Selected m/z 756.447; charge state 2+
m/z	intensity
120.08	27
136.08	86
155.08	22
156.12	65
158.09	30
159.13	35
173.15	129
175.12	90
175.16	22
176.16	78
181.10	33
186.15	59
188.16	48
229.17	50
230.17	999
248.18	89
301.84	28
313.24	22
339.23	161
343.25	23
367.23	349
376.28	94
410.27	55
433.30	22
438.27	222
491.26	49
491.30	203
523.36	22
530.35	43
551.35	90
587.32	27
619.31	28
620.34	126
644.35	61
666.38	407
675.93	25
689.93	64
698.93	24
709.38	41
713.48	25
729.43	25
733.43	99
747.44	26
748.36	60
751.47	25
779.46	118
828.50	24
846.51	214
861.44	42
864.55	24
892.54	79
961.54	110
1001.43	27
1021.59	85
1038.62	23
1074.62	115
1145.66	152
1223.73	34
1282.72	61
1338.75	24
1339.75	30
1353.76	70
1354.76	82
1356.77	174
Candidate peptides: {"[TMT6plex]-HALDLLEK[TMT6plex]D": "99%"}
Formula: C62[13C]8H116N14[15N]2O20
Calculated mass: 1510.8761 Da
Measured neutral mass: 1510.879 Da
Order taken from the database: none
Assigned peaks:
120.08	27	unknown
136.08	86	unknown
155.08	22	unknown
156.12	65	unknown
158.09	30	unknown
159.13	35	unknown
173.15	129	unknown
175.12	90	unknown
175.16	22	unknown
176.16	78	unknown
181.10	33	unknown
186.15	59	unknown
188.16	48	unknown
229.17	50	unknown
230.17	999	cleaved tag
248.18	89	unknown
301.84	28	unknown
313.24	22	unknown
339.23	161	a1
343.25	23	unknown
367.23	349	b1
376.28	94	unknown
410.27	55	a2
433.30	22	unknown
438.27	222	b2
491.26	49	unknown
491.30	203	y2
523.36	22	a3
530.35	43	unknown
551.35	90	b3
587.32	27	unknown
619.31	28	unknown
620.34	126	y3
644.35	61	unknown
666.38	407	b4
675.93	25	unknown
689.93	64	b8(2+)
698.93	24	unknown
709.38	41	unknown
713.48	25	LLEK[TMT6plex] internal
729.43	25	unknown
733.43	99	y4
747.44	26	prec-H2O(2+)
748.36	60	unknown
751.47	25	a5
779.46	118	b5
828.50	24	y5-H2O
846.51	214	y5
861.44	42	unknown
864.55	24	a6
892.54	79	b6
961.54	110	y6
1001.43	27	unknown
1021.59	85	b7
1038.62	23	unknown
1074.62	115	y7
1145.66	152	y8
1223.73	34	unknown
1282.72	61	unknown
1338.75	24	unknown
1339.75	30	unknown
1353.76	70	unknown
1354.76	82	unknown
1356.77	174	unknown

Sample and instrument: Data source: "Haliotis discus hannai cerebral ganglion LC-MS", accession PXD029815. organism=Haliotis discus hannai. Experimental condition: run type: fraction series; material: cerebral ganglion; time of day: 00:00 (group D) and 12:00 (group L) mixed in TMT set. Digestion was done with trypsin. Which instrument and fragmentation? LTQ FT and HCD.